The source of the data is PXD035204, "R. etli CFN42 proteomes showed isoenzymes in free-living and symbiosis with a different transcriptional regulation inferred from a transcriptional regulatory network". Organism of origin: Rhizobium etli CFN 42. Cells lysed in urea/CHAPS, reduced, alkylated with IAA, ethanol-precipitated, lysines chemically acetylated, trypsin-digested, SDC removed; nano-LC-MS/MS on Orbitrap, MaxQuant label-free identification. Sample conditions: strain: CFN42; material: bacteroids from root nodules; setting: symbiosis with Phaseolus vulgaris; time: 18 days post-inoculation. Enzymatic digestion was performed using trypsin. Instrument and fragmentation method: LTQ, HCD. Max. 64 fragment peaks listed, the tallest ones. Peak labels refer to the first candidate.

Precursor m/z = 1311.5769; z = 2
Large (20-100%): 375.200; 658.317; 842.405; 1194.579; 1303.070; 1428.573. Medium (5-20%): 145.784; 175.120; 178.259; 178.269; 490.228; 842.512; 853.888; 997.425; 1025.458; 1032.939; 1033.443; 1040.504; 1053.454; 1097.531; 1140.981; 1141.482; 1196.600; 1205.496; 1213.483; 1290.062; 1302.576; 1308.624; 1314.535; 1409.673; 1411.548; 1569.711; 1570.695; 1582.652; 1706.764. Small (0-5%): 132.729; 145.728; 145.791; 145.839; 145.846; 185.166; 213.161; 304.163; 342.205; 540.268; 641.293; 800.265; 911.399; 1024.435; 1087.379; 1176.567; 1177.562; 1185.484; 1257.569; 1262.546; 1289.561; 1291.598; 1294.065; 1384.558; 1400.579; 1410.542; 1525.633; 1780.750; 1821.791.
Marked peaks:
| m/z | ion |
|---|---|
| 175.12 | y1 +R |
| 304.16 | y2 +E |
| 375.20 | y3 +A |
| 490.23 | y4 +D |
| 658.32 | y6 +PA |
| 842.41 | y8 +PS |
| 1040.50 | y10 +PT |
| 1097.53 | y11 +G |
| 1194.58 | y12 +P |
| 1308.62 | y13 +N |
| 1409.67 | y14 +T |
| 1569.71 | y15 +C(cam) |
| 1706.76 | y16 +H |
| 853.89 | y16(2+) |
| 1821.79 | y17 +D |
| 911.40 | y17(2+) |
| 997.43 | y19(2+) +GD |
| 1032.94 | y20(2+) +A |
| 1140.98 | y22(2+) +SE |
| 1205.50 | y23(2+) +E |
| 213.16 | b2 +VI |
| 342.21 | b3 +E |
| 1053.45 | b10 |
| 1213.48 | b11 +C(cam) |
| 1314.54 | b12 +T |
| 1428.57 | b13 +N |
| 1525.63 | b14 +P |
| 1582.65 | b15 +G |
| 1780.75 | b17 +PT |
| 641.29 | y6-NH3 |
| 1176.57 | y12-H2O |
| 1177.56 | y12-NH3 |
| 1291.60 | y13-NH3 |
| 1024.44 | y20-NH3(2+) |
| 540.27 | b5-H2O |
| 1411.55 | b13-NH3 |
| 185.17 | a2 |
| 1025.46 | a10 |
| 1185.48 | a11 |
| 1400.58 | a13 |
| 1302.58 | parent-H2O(2+) |
| 1303.07 | parent-NH3(2+) |
| 1033.44 | y20(2+) iso1 |
| 1141.48 | y22(2+) iso1 |
Peptide matches:
- VIESEAGDDHC(cam)TNPGPTPSPADAER | 0.99
Formula: C106H164N32O44S
Error: +3.5 ppm
Share of listed intensity explained: 83%
Bonds covered: 18 of 24
Observed mass: 2621.139 Da
Residues the ladder does not order: V1-I2, S4-E5, G7-D8, P16-T17, P18-S19, P20-A21